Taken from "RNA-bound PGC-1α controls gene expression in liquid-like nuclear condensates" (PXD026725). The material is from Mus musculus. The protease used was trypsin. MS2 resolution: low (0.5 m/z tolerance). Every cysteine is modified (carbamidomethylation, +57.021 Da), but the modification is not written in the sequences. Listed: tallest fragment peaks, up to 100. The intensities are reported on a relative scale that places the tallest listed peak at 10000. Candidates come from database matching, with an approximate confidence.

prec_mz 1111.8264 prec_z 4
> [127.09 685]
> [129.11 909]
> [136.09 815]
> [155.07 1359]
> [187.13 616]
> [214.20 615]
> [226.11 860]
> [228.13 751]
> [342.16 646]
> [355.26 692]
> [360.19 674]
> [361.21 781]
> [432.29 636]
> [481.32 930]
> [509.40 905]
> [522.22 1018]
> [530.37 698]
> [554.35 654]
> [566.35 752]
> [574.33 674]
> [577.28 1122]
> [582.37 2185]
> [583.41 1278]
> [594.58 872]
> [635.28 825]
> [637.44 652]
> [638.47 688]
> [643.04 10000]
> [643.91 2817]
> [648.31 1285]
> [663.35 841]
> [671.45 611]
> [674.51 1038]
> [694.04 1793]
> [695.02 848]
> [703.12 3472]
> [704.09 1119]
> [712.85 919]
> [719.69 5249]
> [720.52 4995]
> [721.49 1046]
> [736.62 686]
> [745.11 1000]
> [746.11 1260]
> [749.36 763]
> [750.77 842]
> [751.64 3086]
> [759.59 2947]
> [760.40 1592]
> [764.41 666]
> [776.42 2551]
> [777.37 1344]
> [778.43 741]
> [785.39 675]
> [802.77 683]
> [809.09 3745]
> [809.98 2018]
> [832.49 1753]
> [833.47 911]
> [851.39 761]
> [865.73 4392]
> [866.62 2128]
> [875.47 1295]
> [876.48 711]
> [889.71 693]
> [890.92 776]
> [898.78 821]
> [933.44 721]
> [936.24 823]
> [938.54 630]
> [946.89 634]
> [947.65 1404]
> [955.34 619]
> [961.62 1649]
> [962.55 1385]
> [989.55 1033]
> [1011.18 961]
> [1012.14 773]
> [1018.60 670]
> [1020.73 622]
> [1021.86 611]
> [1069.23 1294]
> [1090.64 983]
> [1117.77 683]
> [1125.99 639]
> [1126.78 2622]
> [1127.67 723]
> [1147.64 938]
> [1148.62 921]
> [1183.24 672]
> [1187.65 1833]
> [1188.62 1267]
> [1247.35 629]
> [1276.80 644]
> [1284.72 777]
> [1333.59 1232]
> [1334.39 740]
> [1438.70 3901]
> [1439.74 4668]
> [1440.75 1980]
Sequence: RLQAIHLEGEKEIVIYQDDLEGDVQIPGPPTNVQASEVSR with an M+1 precursor 90%
PTMs: none
Chemical formula: C193H312N54O66
Calculated mass: 4442.2718 Da
Neutral mass: 4443.276 Da (M+1 peak)
Residues the ladder does not order: R1-I5, Y16-Q17, D18-E21, G22-D23, V24-I26, S36-E37, V38-R40
Fragment assignments: {"a1": 129.11, "immonium Y": 136.09, "b6++": 360.19, "y3": 361.21, "b8++": 481.32, "a5": 554.35, "b10++": 574.33, "y5": 577.28, "b5": 582.37, "y11++": 594.58, "b11++": 638.47, "y12++": 643.04, "y6": 648.31, "y13++": 671.45, "b12++": 703.12, "b13++": 759.59, "y7": 776.42, "y7 13C": 777.37, "b14++": 809.09, "b7": 832.49, "b7 13C": 833.47, "b15++": 865.73, "y8": 875.47, "y8 13C": 876.48, "b8": 961.62, "y9": 989.55, "b17++": 1011.18, "b9": 1018.60, "y10": 1090.64, "b10": 1147.64, "y11": 1187.65, "y11 13C": 1188.62, "b21++": 1247.35, "y12": 1284.72, "b23++": 1333.59, "y14": 1438.70}